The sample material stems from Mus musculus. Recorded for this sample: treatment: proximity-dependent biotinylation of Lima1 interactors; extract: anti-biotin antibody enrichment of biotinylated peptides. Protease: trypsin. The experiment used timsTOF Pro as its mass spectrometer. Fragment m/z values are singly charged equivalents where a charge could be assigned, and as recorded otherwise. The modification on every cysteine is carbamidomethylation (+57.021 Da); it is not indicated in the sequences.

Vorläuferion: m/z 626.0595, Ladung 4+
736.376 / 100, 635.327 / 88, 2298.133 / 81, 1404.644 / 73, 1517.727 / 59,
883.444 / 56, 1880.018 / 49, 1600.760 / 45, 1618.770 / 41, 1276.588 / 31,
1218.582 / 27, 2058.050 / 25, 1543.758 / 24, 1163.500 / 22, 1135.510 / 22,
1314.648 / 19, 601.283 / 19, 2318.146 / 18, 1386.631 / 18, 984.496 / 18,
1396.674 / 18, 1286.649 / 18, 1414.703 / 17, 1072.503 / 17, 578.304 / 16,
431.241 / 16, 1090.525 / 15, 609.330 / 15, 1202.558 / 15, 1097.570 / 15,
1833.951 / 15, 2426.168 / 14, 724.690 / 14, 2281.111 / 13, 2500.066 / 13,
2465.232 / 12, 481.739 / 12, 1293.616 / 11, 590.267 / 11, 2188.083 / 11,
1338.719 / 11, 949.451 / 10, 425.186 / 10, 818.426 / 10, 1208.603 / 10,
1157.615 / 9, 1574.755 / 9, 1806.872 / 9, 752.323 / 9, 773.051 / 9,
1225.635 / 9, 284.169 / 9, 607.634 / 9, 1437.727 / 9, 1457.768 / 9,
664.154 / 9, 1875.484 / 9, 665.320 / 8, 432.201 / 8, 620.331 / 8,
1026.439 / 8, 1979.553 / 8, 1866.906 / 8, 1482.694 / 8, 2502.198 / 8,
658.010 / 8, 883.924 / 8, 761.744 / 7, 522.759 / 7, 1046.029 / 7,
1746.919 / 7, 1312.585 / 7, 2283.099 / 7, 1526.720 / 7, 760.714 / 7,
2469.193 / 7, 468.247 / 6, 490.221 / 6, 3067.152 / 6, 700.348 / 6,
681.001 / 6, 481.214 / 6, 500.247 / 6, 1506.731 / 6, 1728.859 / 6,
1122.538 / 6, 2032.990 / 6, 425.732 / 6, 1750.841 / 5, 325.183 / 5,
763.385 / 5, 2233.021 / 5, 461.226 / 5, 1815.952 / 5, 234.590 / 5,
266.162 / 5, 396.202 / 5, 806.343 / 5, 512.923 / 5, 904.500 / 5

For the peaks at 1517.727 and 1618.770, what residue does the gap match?
The residue matching the gap of 101.043 is threonine (T), residue mass 101.048.

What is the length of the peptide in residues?
Its length is 22 residues.

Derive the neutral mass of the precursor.
The expression (m/z − 1.00728) × 4 evaluates to 2500.209 Da.

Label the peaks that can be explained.
ion	m/z
y2 +HK	284.169
y3 +F	431.241
y4 +F	578.304
y5 +G	635.327
y6 +T	736.376
y7 +F	883.444
y8 +T	984.496
y9 +L	1097.570
y10 +Q	1225.635
y11 +L	1338.719
y15	1746.919
y16 +S	1833.951
y18 +SH	2058.050
b10	1026.439
b11 +H	1163.500
b12 +L	1276.588
b13 +Q	1404.644
b14 +L	1517.727
b15 +T	1618.770
b17 +FT	1866.906
y2-18	266.162
y10-17	1208.603
y12-18	1457.768
y16-18	1815.952
y20-17	2298.133
y21-18	2426.168
b13-18	1386.631
b15-18	1600.760
a11	1135.510
FFH internal	432.201

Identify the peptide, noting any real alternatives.
GEQESHSLSAHLQLTFTGFFHK
ID confidence: 99%

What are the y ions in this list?
y2, y3, y4, y5, y6, y7, y8, y9, y10, y11, y15, y16 and y18.

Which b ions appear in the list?
b10, b11, b12, b13, b14, b15 and b17.

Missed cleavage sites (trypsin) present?
Count: 0.